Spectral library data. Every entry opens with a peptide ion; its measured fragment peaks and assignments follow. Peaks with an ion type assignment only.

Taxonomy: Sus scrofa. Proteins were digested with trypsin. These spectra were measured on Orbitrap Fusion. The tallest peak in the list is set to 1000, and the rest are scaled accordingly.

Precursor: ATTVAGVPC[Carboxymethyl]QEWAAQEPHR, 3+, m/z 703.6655
m/z: 159.0916, i: 55, ann: immonium W
m/z: 173.0916, i: 34, ann: b2
m/z: 173.1282, i: 122, ann: int TV-CO
m/z: 175.1186, i: 61, ann: y1
m/z: 183.1128, i: 26, ann: int TV-H2O
m/z: 201.1230, i: 49, ann: int TV
m/z: 228.1339, i: 39, ann: int VAG
m/z: 231.0793, i: 23, ann: int PC[Carboxymethyl]-CO
m/z: 254.1507, i: 21, ann: int GVP
m/z: 256.1291, i: 209, ann: b3-H2O
m/z: 259.0747, i: 47, ann: int PC[Carboxymethyl]
m/z: 327.2040, i: 43, ann: int VAGV
m/z: 329.1812, i: 23, ann: int TVAG
m/z: 345.2141, i: 25, ann: a4
m/z: 355.1980, i: 124, ann: b4-H2O
m/z: 373.2089, i: 53, ann: b4
m/z: 387.1335, i: 72, ann: int PC[Carboxymethyl]Q
m/z: 409.2311, i: 253, ann: y3
m/z: 426.2356, i: 47, ann: b5-H2O
m/z: 483.2565, i: 33, ann: b6-H2O
m/z: 516.1769, i: 140, ann: int PC[Carboxymethyl]QE
m/z: 538.2758, i: 113, ann: y4
m/z: 582.3257, i: 41, ann: b7-H2O
m/z: 617.7891, i: 28, ann: y10-NH3^2
m/z: 626.2991, i: 21, ann: y10^2
m/z: 666.3332, i: 144, ann: y5
m/z: 706.8091, i: 29, ann: y11^2
m/z: 737.3697, i: 264, ann: y6
m/z: 746.3254, i: 42, ann: y12-H2O^2
m/z: 746.8224, i: 93, ann: y12-NH3^2
m/z: 755.3323, i: 1000, ann: y12^2
m/z: 773.2937, i: 60, ann: int PC[Carboxymethyl]QEWA
m/z: 804.8676, i: 74, ann: y13^2
m/z: 808.4072, i: 301, ann: y7
m/z: 833.3770, i: 94, ann: y14^2
m/z: 868.8953, i: 186, ann: y15^2
m/z: 918.4258, i: 22, ann: y16^2
m/z: 994.4857, i: 279, ann: y8
m/z: 1123.5276, i: 123, ann: y9
m/z: 1251.5883, i: 64, ann: y10
m/z: 1412.5966, i: 38, ann: y11
m/z: 1509.6528, i: 171, ann: y12
Conf.: 99%

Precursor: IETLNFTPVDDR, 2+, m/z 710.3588
m/z: 175.1199, i: 378, ann: y1
m/z: 215.1405, i: 338, ann: a2
m/z: 243.1358, i: 324, ann: b2
m/z: 290.1480, i: 269, ann: y2
m/z: 312.1586, i: 73, ann: int PVD
m/z: 326.1745, i: 279, ann: b3-H2O
m/z: 329.1862, i: 81, ann: int TLN
m/z: 344.1847, i: 405, ann: b3
m/z: 387.1691, i: 425, ann: y3-H2O
m/z: 405.1786, i: 162, ann: y3
m/z: 554.2895, i: 99, ann: b5-NH3
m/z: 601.2999, i: 801, ann: y5
m/z: 702.3477, i: 751, ann: y6
m/z: 849.4193, i: 612, ann: y7
m/z: 945.4553, i: 98, ann: y8-H2O
m/z: 946.4410, i: 115, ann: y8-NH3
m/z: 963.4604, i: 1000, ann: y8
m/z: 1076.5472, i: 250, ann: y9
m/z: 1177.5884, i: 347, ann: y10
Conf.: 99%

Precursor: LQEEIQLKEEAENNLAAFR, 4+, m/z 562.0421
m/z: 175.1181, i: 99, ann: y1
m/z: 225.1235, i: 43, ann: b2-NH3
m/z: 242.1487, i: 163, ann: b2
m/z: 305.1621, i: 44, ann: y2-NH3
m/z: 322.1862, i: 78, ann: y2
m/z: 371.1913, i: 62, ann: b3
m/z: 393.2237, i: 392, ann: y3
m/z: 464.2611, i: 1000, ann: y4
m/z: 500.2338, i: 101, ann: b4
m/z: 577.3446, i: 146, ann: y5
m/z: 613.3192, i: 62, ann: b5
m/z: 656.3351, i: 38, ann: b11^2
m/z: 674.3621, i: 113, ann: y6-NH3
m/z: 691.3893, i: 38, ann: y6
m/z: 720.8661, i: 47, ann: b12^2
m/z: 723.3720, i: 65, ann: b6-H2O
m/z: 741.3807, i: 86, ann: b6
m/z: 777.8829, i: 47, ann: b13^2
m/z: 834.9052, i: 55, ann: b14^2
m/z: 836.4513, i: 39, ann: b7-H2O
m/z: 854.4633, i: 95, ann: b7
m/z: 1240.6547, i: 36, ann: b10
m/z: 1311.6729, i: 38, ann: b11
Conf.: 99%